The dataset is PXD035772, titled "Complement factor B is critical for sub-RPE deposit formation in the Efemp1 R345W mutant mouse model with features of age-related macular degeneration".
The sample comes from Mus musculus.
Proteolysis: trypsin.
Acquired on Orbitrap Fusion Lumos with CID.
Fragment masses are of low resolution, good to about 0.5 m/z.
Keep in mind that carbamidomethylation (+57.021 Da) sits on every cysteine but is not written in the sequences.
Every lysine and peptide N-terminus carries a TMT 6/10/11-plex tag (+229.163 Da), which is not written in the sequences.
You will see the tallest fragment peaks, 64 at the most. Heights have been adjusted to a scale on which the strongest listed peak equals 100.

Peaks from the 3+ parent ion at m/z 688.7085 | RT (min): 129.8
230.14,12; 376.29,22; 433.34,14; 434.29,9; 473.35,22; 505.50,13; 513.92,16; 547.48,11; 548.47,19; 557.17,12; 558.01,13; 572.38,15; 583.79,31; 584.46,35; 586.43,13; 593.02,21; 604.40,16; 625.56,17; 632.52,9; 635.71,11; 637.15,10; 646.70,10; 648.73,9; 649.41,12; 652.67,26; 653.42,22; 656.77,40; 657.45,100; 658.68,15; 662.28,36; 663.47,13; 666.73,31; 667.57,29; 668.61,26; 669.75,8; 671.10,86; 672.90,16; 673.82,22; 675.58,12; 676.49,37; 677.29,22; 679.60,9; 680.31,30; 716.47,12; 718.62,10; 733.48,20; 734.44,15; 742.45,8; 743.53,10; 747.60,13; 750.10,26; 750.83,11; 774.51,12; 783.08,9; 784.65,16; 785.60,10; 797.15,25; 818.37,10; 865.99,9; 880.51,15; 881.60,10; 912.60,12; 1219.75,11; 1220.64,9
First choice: GGDIIVQNSAFADNGK
Confidence: 90%
Chemical formula: C84[13C]8H148N22[15N]2O29
Monoisotopic mass: 2063.1053 Da
Precursor error: -0.8 ppm
Matched intensity: 35%
Bond coverage: 10 of 15
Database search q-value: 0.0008
Neutral mass: 2063.104 Da
Order taken from the database: G1-I4, I5-V6, S9-A10
Fragment annotation:
376.29	y1
433.34	y2
513.92	b8++
547.48	y3
548.47	b9-H2O++
572.38	b4
583.79	b10-H2O++
593.02	b10++
657.45	b11-H2O++ or a5
662.28	y4
663.47	y4 iso1
666.73	b11++
716.47	y5-NH3
733.48	y5
784.65	b6
785.60	b6 iso1
880.51	y6
881.60	y6 iso1
912.60	b7